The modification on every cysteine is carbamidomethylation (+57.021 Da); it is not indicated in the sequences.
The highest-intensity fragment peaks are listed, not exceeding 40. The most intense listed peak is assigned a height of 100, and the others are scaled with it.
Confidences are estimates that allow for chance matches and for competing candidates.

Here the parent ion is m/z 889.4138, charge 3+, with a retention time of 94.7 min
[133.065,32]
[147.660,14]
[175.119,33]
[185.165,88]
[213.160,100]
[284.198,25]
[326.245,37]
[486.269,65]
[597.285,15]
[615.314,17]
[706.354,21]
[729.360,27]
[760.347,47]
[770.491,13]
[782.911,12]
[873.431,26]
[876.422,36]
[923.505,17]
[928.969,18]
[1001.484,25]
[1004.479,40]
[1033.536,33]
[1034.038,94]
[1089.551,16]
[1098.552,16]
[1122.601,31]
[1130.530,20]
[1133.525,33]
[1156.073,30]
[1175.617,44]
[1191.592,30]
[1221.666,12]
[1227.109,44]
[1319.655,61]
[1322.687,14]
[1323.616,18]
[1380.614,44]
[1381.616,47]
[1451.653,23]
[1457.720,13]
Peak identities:
175.12 → y1
597.29 → y4
760.35 → y5
873.43 → y6
1001.48 → y7
1130.53 → y8
706.35 → b6
Putative peptide: ETQPHIPESVGMTEEQIYQMYR
Probability: 90%
PTMs: none; Elemental formula: C115H176N30O39S2; Calculated mass: 2665.2152 Da; Error: +1.6 ppm; Share of listed intensity explained: 14%; Protein match: Probable respiratory nitrate reductase (Beta chain) NarH (narH, O06560); Protein positions: 428-449

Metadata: The sample was sourced from Mycobacterium tuberculosis H37Rv. Digest: trypsin. Run on Orbitrap Eclipse.